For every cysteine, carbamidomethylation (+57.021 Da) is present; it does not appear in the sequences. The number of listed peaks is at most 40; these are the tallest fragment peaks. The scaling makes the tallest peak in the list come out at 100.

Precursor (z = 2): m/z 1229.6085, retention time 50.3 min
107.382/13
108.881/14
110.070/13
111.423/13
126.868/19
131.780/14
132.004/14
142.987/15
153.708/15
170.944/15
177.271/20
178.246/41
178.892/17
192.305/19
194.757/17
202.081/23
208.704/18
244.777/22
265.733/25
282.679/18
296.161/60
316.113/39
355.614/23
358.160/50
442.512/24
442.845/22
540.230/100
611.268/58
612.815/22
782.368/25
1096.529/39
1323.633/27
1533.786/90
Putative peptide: [Gln->pyro-Glu]-QAIEDALNSPLLNDNDIYNSKK
How sure: fairly high, 90%
Alternative assignments: none
Modifications: cyclisation to pyroglutamate on the N-terminus
Elemental formula: C106H168N28O39
Calculated monoisotopic mass: 2457.2023 Da
Mass error: +0.0 ppm
Matched intensity: 46%
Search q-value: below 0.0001
Protein's organism: Prevotella intermedia
Order not shown by the fragments: Q1-I3, E4-D5, L7-S9, P10-N13, D14-K22
Annotated peaks:
- 296.161: b3
- 316.113: EDA internal
- 358.160: IED internal
- 540.230: b5
- 611.268: b6
- 1096.529: y9
- 1533.786: y13

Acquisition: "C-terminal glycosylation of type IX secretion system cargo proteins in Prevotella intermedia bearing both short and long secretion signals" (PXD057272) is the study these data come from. Sample: Prevotella intermedia ATCC 25611 = DSM 20706. Recorded for this sample: strain: ATCC 25611; medium: brain-heart infusion and tryptic soy broth with hemin, vitamin K and cysteine; time: 24 h growth. enzyme=trypsin. The instrument used was Orbitrap Fusion Lumos.